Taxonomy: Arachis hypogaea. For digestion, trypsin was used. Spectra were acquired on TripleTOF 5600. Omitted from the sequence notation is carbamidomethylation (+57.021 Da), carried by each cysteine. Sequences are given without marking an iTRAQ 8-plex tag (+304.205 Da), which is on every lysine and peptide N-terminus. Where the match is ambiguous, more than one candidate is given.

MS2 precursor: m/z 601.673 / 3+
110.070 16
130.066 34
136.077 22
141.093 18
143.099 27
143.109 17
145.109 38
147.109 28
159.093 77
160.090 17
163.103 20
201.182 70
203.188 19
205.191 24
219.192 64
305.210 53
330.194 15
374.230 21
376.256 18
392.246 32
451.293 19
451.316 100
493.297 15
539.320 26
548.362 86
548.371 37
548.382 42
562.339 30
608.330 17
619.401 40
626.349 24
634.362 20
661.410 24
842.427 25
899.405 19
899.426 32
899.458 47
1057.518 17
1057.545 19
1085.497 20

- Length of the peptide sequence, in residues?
  11 residues in total.

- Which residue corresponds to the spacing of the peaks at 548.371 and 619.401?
  Measured gap 71.030 versus residue mass 71.037: a match to alanine (A).

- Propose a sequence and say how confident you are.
  SFSTDGWVAPK (very strong, 99%)

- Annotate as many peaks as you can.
  y1 451.32 | y2 548.37 | y3 619.40 | b1 392.25 | b2 539.32 | b3 626.35 | b5 842.43 | b6 899.43 | b3-H2O 608.33 | immonium W 159.09